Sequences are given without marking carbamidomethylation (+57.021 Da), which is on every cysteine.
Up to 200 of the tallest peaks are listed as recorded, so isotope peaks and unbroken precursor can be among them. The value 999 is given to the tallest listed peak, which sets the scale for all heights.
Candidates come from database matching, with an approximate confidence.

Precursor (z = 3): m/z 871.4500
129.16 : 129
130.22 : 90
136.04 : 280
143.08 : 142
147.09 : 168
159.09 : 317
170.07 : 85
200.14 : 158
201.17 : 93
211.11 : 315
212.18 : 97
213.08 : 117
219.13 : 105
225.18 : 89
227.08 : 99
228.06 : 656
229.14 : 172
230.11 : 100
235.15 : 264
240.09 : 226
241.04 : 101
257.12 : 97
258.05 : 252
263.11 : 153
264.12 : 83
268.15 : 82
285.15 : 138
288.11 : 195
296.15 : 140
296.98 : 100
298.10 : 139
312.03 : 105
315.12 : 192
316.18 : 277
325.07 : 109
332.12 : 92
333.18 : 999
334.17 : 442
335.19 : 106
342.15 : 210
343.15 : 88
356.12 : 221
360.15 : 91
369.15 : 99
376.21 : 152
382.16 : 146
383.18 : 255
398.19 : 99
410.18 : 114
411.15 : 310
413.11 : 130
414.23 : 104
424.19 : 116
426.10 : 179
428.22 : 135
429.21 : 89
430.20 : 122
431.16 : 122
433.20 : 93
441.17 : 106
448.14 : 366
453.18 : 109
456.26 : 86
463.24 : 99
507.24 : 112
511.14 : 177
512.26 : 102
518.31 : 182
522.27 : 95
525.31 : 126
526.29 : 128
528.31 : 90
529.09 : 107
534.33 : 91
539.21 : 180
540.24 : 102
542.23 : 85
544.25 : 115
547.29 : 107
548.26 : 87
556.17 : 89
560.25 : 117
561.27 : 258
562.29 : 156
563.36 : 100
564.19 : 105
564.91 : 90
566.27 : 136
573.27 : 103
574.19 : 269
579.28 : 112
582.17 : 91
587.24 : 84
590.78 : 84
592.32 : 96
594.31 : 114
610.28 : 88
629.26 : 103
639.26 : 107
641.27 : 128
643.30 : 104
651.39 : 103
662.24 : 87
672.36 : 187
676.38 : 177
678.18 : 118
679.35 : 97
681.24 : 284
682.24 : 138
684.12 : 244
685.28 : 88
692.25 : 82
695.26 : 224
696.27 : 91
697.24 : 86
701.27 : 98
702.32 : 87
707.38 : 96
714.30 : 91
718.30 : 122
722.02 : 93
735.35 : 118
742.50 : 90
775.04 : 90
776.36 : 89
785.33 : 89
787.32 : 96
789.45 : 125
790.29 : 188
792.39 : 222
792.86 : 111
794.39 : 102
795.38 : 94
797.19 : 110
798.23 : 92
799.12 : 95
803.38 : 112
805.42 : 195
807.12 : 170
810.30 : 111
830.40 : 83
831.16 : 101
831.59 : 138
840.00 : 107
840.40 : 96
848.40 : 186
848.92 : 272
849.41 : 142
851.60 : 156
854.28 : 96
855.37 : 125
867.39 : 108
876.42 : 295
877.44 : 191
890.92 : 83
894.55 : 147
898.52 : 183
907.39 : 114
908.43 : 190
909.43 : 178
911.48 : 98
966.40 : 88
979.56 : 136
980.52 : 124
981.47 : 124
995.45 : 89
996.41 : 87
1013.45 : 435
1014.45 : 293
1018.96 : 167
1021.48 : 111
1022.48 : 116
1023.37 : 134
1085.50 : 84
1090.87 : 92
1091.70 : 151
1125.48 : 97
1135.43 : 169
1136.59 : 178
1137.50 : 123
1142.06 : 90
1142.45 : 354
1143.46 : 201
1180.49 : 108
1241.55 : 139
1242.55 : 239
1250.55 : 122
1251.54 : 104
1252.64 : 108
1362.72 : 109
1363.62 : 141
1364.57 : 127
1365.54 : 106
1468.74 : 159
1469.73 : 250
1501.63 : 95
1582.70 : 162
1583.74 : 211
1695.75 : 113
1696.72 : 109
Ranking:
#1 VQQEGIYVLNGGIVEHSLDIDWK	0.99
Mods: none | Calculated monoisotopic mass: 2611.3282 Da | Precursor error: -0.0 ppm | Explained intensity: 26% | Protein: Long-chain acyl-[acyl-carrier-protein] reductase (Tery_2279, Q112R9) | Protein positions: 255-277
Identified fragments:
ion	m/z
immonium Y	136.04
y1+	147.09
immonium W	159.09
a2+	200.14
b2-NH3+	211.11
b2+	228.06
y2-H2O+	315.12
y2+	333.18
b3+	356.12
y3-H2O+	430.20
y3-NH3+	431.16
y3+	448.14
b5+	542.23
y4-NH3+	544.25
y4+	561.27
y5+	676.38
y6+	789.45
y15++	848.40
y7+	876.42
y7+ isotope	877.44
y17++	979.56
y8-H2O+	995.45
y8+	1013.45
y8+ isotope	1014.45
y9-NH3+	1125.48
y9+	1142.45
y9+ isotope	1143.46
y10+	1241.55
y13+	1468.74
y14+	1582.70
y15+	1695.75
y15+ isotope	1696.72

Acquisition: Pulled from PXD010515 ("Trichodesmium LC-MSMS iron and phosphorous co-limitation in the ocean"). Species of origin: Trichodesmium erythraeum IMS101. Conditions of this sample: strain: IMS101. The proteins were cleaved with trypsin. Acquired on Orbitrap Fusion. Fragment masses are of low resolution, good to about 0.5 m/z.